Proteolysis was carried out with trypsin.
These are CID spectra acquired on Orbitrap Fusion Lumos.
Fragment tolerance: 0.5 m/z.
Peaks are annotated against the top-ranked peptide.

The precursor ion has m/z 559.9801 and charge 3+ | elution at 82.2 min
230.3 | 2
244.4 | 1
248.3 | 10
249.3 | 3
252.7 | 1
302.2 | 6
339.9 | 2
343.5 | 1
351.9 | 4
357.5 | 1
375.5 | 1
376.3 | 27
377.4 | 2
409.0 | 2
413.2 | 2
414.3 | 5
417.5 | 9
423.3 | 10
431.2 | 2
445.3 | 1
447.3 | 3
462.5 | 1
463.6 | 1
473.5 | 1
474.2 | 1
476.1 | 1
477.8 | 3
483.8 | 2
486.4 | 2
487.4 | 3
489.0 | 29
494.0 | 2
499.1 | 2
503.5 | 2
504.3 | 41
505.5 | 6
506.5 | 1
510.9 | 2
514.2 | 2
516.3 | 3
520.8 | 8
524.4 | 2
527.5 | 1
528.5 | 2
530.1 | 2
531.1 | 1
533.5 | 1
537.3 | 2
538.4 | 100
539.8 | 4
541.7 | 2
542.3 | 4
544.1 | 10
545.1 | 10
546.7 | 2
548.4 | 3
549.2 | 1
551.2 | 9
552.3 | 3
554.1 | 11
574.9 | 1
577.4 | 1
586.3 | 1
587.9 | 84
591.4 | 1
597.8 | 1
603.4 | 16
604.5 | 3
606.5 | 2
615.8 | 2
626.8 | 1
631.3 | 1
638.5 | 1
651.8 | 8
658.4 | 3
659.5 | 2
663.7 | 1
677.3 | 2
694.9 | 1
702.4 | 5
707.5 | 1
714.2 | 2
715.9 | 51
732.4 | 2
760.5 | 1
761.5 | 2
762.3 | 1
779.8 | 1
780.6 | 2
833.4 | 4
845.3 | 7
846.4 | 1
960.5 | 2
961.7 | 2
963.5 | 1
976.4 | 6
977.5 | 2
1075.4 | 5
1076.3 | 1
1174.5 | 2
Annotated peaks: {"376.3": "y1 +K[TMT6plex]", "504.3": "y2 +Q", "603.4": "y3 +V", "302.2": "y3^2+", "702.4": "y4 +V", "351.9": "y4^2+", "833.4": "y5 +M", "417.5": "y5^2+", "732.4": "b5", "845.3": "b6 +I", "423.3": "b6^2+", "976.4": "b7 +M", "489.0": "b7^2+", "1075.4": "b8 +V", "538.4": "b8^2+", "587.9": "b9^2+ +V", "651.8": "b10^2+ +Q", "486.4": "y2-18", "414.3": "b6-18^2+", "554.1": "precursor-18^3+", "377.4": "y1 isotope", "505.5": "y2 isotope", "604.5": "y3 isotope", "846.4": "b6 isotope", "977.5": "b7 isotope", "1076.3": "b8 isotope"}
Putative peptide: [TMT6plex]-DDGNTIMVVQK[TMT6plex]
Estimated probability: 0.99
Modified residues: a TMT 6/10/11-plex tag on the N-terminus and a TMT 6/10/11-plex tag on K11; Molecular formula: C66[13C]8H126N16[15N]2O23S; Precursor mass error: +0.7 ppm; Explained intensity: 64%; Backbone bonds with an ion: 6 of 10; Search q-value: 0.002